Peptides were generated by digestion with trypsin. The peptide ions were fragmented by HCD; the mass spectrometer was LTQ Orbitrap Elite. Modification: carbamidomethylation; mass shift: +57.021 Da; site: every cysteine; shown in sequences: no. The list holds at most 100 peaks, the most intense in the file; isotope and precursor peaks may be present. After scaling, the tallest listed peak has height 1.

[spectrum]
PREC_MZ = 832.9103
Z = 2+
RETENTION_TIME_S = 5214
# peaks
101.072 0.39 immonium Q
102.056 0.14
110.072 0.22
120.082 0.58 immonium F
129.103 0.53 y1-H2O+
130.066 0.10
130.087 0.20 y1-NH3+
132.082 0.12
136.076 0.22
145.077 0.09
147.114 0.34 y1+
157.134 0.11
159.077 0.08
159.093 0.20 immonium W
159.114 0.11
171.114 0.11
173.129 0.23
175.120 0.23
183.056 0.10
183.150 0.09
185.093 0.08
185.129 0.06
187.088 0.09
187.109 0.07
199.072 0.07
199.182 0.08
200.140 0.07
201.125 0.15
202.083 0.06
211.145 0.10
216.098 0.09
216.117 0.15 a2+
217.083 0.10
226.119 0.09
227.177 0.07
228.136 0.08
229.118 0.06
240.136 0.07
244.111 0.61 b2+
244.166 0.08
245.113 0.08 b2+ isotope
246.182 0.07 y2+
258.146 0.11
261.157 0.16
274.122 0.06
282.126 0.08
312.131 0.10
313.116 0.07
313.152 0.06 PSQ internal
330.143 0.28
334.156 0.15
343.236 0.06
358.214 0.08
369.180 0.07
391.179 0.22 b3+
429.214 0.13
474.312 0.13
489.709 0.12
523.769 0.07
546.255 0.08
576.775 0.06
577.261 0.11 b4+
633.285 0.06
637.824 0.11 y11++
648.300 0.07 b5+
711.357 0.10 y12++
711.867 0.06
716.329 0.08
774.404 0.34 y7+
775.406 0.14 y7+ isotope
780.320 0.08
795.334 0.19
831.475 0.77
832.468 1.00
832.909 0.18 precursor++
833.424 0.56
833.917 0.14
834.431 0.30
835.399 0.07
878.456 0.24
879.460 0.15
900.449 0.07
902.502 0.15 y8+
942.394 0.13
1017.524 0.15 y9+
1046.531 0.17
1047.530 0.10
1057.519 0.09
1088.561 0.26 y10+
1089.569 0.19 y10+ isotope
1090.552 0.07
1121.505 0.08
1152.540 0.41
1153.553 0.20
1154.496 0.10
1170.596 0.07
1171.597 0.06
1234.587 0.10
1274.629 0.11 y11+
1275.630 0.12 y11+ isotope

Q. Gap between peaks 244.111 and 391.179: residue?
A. The residue mass of phenylalanine (F) is 147.068, which matches the gap of 147.068.

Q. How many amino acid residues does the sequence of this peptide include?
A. Length: 14 residues.

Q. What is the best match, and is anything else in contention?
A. GWFWADKPSQDTVK
Probability: 99%

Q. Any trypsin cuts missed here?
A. None.